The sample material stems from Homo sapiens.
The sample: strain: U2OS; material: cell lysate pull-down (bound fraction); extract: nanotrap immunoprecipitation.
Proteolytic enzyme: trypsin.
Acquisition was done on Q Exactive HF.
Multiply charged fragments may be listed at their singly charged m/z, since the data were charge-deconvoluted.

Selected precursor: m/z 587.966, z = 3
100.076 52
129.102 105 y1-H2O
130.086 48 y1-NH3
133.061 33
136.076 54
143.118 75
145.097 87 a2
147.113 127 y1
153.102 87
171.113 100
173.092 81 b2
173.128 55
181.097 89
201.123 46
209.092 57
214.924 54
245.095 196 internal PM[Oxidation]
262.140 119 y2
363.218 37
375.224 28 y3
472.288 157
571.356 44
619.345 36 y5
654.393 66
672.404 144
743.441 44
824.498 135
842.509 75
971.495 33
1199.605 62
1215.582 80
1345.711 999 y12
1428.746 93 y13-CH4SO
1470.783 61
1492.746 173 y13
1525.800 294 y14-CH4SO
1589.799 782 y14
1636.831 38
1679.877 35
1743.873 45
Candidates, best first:
1. ATPM[Oxidation]PSRPSTTPFIDK 90%
Modifications: oxidation on M4
Cleavages seen: 7 of 15
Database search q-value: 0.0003
Organism: Homo sapiens